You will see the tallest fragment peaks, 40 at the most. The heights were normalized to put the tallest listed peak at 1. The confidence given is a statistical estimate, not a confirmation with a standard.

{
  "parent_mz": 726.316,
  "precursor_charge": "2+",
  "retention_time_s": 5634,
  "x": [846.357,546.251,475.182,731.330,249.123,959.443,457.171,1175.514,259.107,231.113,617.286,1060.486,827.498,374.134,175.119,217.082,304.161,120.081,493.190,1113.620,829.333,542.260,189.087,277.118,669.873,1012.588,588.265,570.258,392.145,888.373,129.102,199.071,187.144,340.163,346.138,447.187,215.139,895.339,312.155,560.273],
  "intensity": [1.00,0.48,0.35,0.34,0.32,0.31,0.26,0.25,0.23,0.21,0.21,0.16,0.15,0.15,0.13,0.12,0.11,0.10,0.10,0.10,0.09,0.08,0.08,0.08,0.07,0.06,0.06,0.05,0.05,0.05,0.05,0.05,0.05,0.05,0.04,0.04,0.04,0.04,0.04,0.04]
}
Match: EFDTIDNAP[Oxidation]EER
Match confidence: 75%
Assigned peaks: {"immonium F": 120.08, "y1": 175.12, "int. TI-CO": 187.14, "int. DT-CO": 189.09, "int. DT-H2O": 199.07, "int. TI": 215.14, "int. DT": 217.08, "a2": 249.12, "b2-H2O": 259.11, "b2": 277.12, "y2": 304.16, "b3-H2O": 374.13, "b3": 392.15, "b4-H2O": 475.18, "b4": 493.19, "y4": 546.25, "y10++": 588.27, "y5": 617.29, "y6": 731.33, "y7-NH3": 829.33, "y7": 846.36, "b8-H2O": 888.37, "y8": 959.44, "y9": 1060.49, "y10": 1175.51}

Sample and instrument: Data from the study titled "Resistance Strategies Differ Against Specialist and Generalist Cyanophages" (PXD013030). Sample conditions: organism: Synechococcus; treatment: cyanophage infection. Digestion of the proteins employed trypsin. Run on Q Exactive, fragmented with HCD.